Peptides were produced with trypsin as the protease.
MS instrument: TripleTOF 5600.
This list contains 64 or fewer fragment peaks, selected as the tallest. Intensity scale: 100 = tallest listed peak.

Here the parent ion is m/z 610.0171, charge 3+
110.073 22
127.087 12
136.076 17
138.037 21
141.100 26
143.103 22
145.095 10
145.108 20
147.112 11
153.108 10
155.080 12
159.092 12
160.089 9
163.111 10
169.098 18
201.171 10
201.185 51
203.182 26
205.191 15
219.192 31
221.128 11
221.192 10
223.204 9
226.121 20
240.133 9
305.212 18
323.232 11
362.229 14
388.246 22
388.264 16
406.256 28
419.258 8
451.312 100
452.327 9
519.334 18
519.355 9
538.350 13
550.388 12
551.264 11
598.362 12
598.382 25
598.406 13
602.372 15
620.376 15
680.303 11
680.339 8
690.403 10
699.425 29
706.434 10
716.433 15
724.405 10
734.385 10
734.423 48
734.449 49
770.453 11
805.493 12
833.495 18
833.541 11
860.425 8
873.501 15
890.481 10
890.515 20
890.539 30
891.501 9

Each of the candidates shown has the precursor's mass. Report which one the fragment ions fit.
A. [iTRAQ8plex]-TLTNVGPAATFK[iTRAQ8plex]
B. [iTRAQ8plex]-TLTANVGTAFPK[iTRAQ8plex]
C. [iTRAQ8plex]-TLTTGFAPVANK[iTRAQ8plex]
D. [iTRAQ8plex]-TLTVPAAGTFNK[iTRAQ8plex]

A ([iTRAQ8plex]-TLTNVGPAATFK[iTRAQ8plex]). For the b and y ions, the match counts are 7 for A, 2 for B, 2 for C and 2 for D.

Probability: 0.99
Fragment ions: 240.13 [PAA internal], 406.26 [b1], 451.31 [y1], 519.33 [b2], 598.38 [y2], 602.37 [b3-H2O], 620.38 [b3], 699.43 [y3], 706.43 [a4], 734.42 [b4], 770.45 [y4], 805.49 [a5], 833.50 [b5], 890.52 [b6]